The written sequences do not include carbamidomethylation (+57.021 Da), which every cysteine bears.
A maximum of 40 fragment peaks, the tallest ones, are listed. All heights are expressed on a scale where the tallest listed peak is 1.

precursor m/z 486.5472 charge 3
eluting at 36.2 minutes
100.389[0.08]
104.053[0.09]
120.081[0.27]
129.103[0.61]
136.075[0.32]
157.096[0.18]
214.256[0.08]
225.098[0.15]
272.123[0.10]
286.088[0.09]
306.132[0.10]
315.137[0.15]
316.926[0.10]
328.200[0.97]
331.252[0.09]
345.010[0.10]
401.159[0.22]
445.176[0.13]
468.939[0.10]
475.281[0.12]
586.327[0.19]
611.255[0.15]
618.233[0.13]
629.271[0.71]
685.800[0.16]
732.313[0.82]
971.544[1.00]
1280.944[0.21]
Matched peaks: imm M = 104.053; imm F = 120.081; imm Y = 136.075; a2 = 157.096; internal-SH = 225.098; b3 = 272.123; b6-H2O^2 = 306.132; b6^2 = 315.137; y3 = 401.159; b6-H2O = 611.255; y5-NH3 = 618.233; b6 = 629.271; y12^2 = 685.800; y6 = 732.313
Proposed sequence: SPSHYGPPSFHNM, probability 0.90
Mods: none; Theoretical neutral mass: 1456.6194 Da; Error: +0.3 ppm; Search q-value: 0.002; From protein: Clusterin (Clu, Q06890); Location: 230-242; Observed mass: 1456.620 Da; Residues whose order the peaks leave open: P2-S3, H4-G6, P8-F10, H11-M13

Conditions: The sample was prepared from Mus musculus. Prep note: protease digestion skipped. Data acquired on Q Exactive.